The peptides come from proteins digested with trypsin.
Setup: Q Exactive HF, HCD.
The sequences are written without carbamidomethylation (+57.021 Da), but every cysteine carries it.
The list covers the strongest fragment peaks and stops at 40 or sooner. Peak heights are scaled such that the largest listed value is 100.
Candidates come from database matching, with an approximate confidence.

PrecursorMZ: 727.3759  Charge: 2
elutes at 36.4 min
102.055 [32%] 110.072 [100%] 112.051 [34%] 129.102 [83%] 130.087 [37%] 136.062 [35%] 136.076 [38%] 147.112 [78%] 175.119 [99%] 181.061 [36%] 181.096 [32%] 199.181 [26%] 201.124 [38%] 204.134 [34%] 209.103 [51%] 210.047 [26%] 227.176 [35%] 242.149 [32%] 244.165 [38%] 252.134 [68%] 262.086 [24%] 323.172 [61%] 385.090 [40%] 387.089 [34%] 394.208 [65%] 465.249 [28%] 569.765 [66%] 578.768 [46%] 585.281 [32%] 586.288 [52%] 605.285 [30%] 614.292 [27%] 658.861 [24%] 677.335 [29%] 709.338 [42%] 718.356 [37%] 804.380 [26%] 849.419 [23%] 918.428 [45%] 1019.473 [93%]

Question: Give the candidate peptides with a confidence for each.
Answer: LLAHTNDEATNVR [99%]

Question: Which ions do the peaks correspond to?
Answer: 102.055 (imm. E), 110.072 (imm. H), 175.119 (y1), 199.181 (a2), 227.176 (b2), 569.765 (y10-H2O++), 578.768 (y10++), 605.285 (y11-H2O++), 614.292 (y11++), 804.380 (y7), 918.428 (y8), 1019.473 (y9)